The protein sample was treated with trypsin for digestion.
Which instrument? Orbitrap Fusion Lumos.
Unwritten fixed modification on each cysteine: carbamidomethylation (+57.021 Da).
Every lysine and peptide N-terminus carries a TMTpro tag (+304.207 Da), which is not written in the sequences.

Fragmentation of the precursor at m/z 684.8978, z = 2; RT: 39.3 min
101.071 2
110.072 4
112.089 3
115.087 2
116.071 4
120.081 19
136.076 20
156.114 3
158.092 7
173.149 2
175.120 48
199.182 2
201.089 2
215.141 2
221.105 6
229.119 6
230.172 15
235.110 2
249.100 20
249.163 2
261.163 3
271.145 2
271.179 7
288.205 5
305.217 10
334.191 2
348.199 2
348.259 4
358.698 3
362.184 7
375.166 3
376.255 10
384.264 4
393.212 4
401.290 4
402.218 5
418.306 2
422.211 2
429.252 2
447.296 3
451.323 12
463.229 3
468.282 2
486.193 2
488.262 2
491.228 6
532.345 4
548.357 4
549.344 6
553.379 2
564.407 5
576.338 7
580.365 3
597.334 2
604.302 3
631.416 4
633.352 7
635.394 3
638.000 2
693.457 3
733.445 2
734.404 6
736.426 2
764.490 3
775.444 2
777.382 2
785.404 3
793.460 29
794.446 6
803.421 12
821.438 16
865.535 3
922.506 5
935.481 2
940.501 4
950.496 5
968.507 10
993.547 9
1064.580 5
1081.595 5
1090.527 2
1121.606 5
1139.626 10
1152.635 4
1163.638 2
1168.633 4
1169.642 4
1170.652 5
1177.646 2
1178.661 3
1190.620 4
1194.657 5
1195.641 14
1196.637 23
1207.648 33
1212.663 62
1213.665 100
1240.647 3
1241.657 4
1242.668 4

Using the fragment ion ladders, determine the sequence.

A precursor at m/z 684.8978 with charge 2+ means a neutral mass of 1367.781 Da.

y series, C-terminal residue first, counted from water plus a proton (19.018):
y1 175.120: +156.102 = R
y2 288.205: +113.085 = L/I
y3 401.290: +113.085 = L/I
y4 548.357: +147.067 = F
y5 635.394: +87.037 = S
y7 793.460: +158.066 = maybe A + S, or G + T; order not shown
y8 922.506: +129.046 = E
y9 993.547: +71.041 = A
How far from the last y ion to MH+? 375.24 = A with the terminal +304.21

Beginning at a proton (1.007), read the b ions from the N-terminus:
b1 376.255: +375.248 = A with the terminal +304.21
b2 447.296: +71.041 = A
b3 576.338: +129.042 = E
b4 633.352: +57.014 = G
b5 734.404: +101.052 = T
b6 821.438: +87.034 = S
b7 968.507: +147.069 = F
b8 1081.595: +113.088 = L/I
Remainder from the last b ion to MH+ minus water: 269.18 = maybe L/I + R; order not shown

The sequence assigned to this spectrum is AAEGTSFLLR, and its computed mass is 1367.773 Da. Note that the steps do not separate L from I.

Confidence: 0.99
Interpreted peaks: 112.089 (Imm-R-NH3), 120.081 (Imm-F), 158.092 (y1-NH3), 175.120 (y1), 271.179 (y2-NH3), 288.205 (y2), 305.217 (cleaved tag), 348.259 (a1), 376.255 (b1), 384.264 (y3-NH3), 401.290 (y3), 447.296 (b2), 488.262 (y9-H2O 2+), 548.357 (y4), 576.338 (b3), 633.352 (b4), 635.394 (y5), 734.404 (b5), 775.444 (y7-H2O), 793.460 (y7), 803.421 (b6-H2O), 821.438 (b6), 922.506 (y8), 950.496 (b7-H2O), 968.507 (b7), 993.547 (y9), 1081.595 (b8)